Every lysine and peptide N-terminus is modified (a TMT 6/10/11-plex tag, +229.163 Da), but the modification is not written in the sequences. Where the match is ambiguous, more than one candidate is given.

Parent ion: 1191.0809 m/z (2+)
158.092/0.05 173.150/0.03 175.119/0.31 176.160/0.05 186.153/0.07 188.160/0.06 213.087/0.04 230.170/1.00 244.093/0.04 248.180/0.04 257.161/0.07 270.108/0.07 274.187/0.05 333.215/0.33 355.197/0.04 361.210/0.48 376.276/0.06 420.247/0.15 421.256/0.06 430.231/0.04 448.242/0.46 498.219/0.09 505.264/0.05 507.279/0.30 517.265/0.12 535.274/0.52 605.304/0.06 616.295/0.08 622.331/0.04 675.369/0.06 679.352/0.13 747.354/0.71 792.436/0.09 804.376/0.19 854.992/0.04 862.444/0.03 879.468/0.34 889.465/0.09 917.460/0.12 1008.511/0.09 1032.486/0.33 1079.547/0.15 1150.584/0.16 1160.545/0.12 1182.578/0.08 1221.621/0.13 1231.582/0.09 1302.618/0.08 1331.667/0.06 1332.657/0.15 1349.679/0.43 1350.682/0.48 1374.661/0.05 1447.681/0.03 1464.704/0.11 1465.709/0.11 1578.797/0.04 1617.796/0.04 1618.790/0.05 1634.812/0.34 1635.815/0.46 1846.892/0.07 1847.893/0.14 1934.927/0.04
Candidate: MSSPDGLDQAAAESLGNSFVR
Probability correct: 99%
PTMs: only the fixed ones; Monoisotopic mass: 2380.1532 Da; Matched intensity: 93%; Bonds covered: 18 of 20; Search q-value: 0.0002; Order not shown by the fragments: P4-D5, N17-S18
Peaks accounted for:
158.092/0.05(y1-17) 173.150/0.03(none) 175.119/0.31(y1) 176.160/0.05(none) 186.153/0.07(none) 188.160/0.06(none) 213.087/0.04(int PD) 230.170/1.00(intact tag) 244.093/0.04(int DQ) 248.180/0.04(none) 257.161/0.07(y2-17) 270.108/0.07(int PDG) 274.187/0.05(y2) 333.215/0.33(a1) 355.197/0.04(none) 361.210/0.48(b1) 376.276/0.06(none) 420.247/0.15(a2) 421.256/0.06(y3) 430.231/0.04(b2-18) 448.242/0.46(b2) 498.219/0.09(int PDGLD) 505.264/0.05(none) 507.279/0.30(a3) 517.265/0.12(b3-18) 535.274/0.52(b3) 605.304/0.06(y5-17) 616.295/0.08(none) 622.331/0.04(y5) 675.369/0.06(none) 679.352/0.13(y6) 747.354/0.71(b5) 792.436/0.09(y7) 804.376/0.19(b6) 854.992/0.04(none) 862.444/0.03(y8-17) 879.468/0.34(y8) 889.465/0.09(a7) 917.460/0.12(b7) 1008.511/0.09(y9) 1032.486/0.33(b8) 1079.547/0.15(y10) 1150.584/0.16(y11) 1160.545/0.12(b9) 1182.578/0.08(parent-17(2+)) 1221.621/0.13(y12) 1231.582/0.09(b10) 1302.618/0.08(b11) 1331.667/0.06(y13-18) 1332.657/0.15(y13-17) 1349.679/0.43(y13) 1350.682/0.48(y13 iso1) 1374.661/0.05(none) 1447.681/0.03(y14-17) 1464.704/0.11(y14) 1465.709/0.11(y14 iso1) 1578.797/0.04(none) 1617.796/0.04(y16-17) 1618.790/0.05(y16-17 iso1) 1634.812/0.34(y16) 1635.815/0.46(y16 iso1) 1846.892/0.07(y18) 1847.893/0.14(y18 iso1) 1934.927/0.04(none)

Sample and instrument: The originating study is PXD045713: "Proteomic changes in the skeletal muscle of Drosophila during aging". The sample analysed here came from Drosophila melanogaster. Conditions of this sample: run type: fraction series; strain: w1118; material: thorax (skeletal muscle), male; mixed conditions: age 1 week and 8 weeks; fraction: 13. For digestion, trypsin was used. Which instrument and fragmentation? Orbitrap Fusion and HCD.